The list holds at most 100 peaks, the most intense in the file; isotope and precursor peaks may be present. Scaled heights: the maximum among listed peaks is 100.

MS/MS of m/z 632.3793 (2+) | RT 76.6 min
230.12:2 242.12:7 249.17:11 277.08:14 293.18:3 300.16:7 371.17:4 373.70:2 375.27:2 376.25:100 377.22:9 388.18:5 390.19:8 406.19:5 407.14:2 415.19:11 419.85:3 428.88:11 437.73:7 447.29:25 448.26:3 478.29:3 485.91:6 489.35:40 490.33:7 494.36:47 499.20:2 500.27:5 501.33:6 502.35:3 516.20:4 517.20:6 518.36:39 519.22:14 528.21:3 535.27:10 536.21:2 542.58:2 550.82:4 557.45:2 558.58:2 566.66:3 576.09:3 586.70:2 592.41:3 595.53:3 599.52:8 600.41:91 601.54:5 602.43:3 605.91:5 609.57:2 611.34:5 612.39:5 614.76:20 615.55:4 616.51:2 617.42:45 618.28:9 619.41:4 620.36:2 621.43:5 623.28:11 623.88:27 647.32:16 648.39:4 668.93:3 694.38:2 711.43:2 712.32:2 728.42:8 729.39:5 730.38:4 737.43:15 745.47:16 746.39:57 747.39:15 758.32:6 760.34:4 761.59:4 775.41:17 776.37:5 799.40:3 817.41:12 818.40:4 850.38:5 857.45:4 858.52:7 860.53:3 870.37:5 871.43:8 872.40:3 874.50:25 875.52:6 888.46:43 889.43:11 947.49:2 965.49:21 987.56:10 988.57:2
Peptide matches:
  YLLQEQLK[+229.1629] - 99%
Mods: a TMT 6/10/11-plex tag on K8
Calculated mass: 1262.7437 Da
Precursor mass error: +0.3 ppm
Explained intensity: 66%
Backbone bonds with an ion: 6 of 7
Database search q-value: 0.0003
Taxon: Homo sapiens
Observed mass: 1262.744 Da
Marked peaks: 249.17 (a2), 277.08 (b2), 376.25 (y1), 377.22 (y1 isotope), 390.19 (b3), 428.88 (y5-H2O++), 489.35 (y2), 490.33 (y2 isotope), 494.36 (y6++), 500.27 (b4-H2O), 501.33 (b4-NH3), 518.36 (b4), 519.22 (b4 isotope), 600.41 (y3-NH3), 601.54 (y3-NH3 isotope), 617.42 (y3), 618.28 (y3 isotope), 623.28 (prec-H2O++), 647.32 (b5), 648.39 (b5 isotope), 728.42 (y4-H2O), 746.39 (y4), 747.39 (y4 isotope), 758.32 (b6-NH3), 775.41 (b6), 776.37 (b6 isotope), 857.45 (y5-NH3), 871.43 (b7-NH3), 872.40 (b7-NH3 isotope), 874.50 (y5), 875.52 (y5 isotope), 888.46 (b7), 889.43 (b7 isotope), 987.56 (y6), 988.57 (y6 isotope)

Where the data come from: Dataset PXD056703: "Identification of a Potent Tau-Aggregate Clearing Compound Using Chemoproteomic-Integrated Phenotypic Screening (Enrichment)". Organism of origin: Homo sapiens. Conditions of this sample: strain: SH-SY5Y; material: cell lysate; extract: streptavidin enrichment of probe-labelled proteins. Protein digestion was performed with trypsin. Spectra were recorded on Orbitrap Fusion Lumos using CID fragmentation. Fragment masses are of low resolution, good to about 0.5 m/z.